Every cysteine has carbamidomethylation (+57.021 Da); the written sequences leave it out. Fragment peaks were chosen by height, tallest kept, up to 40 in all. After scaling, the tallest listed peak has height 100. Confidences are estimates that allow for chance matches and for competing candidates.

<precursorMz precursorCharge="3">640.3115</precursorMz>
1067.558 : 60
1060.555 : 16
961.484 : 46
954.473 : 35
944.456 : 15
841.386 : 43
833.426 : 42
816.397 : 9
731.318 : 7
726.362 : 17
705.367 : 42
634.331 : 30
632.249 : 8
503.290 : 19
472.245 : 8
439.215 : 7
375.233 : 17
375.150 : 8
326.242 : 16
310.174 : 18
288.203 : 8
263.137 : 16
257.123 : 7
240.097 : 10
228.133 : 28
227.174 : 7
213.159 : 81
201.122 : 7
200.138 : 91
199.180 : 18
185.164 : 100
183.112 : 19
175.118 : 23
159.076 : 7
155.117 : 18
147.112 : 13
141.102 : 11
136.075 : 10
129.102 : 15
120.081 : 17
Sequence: NITGTDEQVQQAMQSLR, probability 0.99
Chemical formula: C77H131N25O30S; Calculated mass: 1917.9214 Da; Error: -4.6 ppm; Backbone bonds with an ion: 11 of 16; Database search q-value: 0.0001; Protein: Pseudouridylate synthase 7 homolog (Pus7, Q91VU7); Location: 350-366; Organism: Mus musculus; Order taken from the database: N1-I2, T3-E7
Ion assignments:
1067.558 : 60 (?)
1060.555 : 16 (y9+)
961.484 : 46 (y8+)
954.473 : 35 (?)
944.456 : 15 (y8-NH3+)
841.386 : 43 (?)
833.426 : 42 (y7+)
816.397 : 9 (y7-NH3+)
731.318 : 7 (b7+)
726.362 : 17 (?)
705.367 : 42 (y6+)
634.331 : 30 (y5+)
632.249 : 8 (?)
503.290 : 19 (y4+)
472.245 : 8 (y8-H2O++)
439.215 : 7 (?)
375.233 : 17 (y3+)
375.150 : 8 (internal-TGTD)
326.242 : 16 (?)
310.174 : 18 (?)
288.203 : 8 (y2+)
263.137 : 16 (?)
257.123 : 7 (internal-QQ)
240.097 : 10 (?)
228.133 : 28 (b2+)
227.174 : 7 (?)
213.159 : 81 (?)
201.122 : 7 (internal-SL)
200.138 : 91 (a2+)
199.180 : 18 (?)
185.164 : 100 (?)
183.112 : 19 (internal-SL-H2O)
175.118 : 23 (y1+)
159.076 : 7 (internal-TG)
155.117 : 18 (?)
147.112 : 13 (?)
141.102 : 11 (?)
136.075 : 10 (?)
129.102 : 15 (?)
120.081 : 17 (?)
Likely interfering peptide: IVLLDSSLEYK, 2+, precursor 640.36. Ions: y1+ 147.11, b2+ 213.16, y2+ 310.17, b3+ 326.24, y3+ 439.22, y6+ 726.36, y7+ 841.39, y8+ 954.47, y9+ 1067.56

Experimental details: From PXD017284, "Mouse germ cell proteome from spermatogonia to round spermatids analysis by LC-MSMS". Derived from Mus musculus. Recorded for this sample: material: male germ cells; fraction: fraction 2. Proteolytic enzyme: trypsin. The measurements used Q Exactive HF as the mass spectrometer and HCD for fragmentation.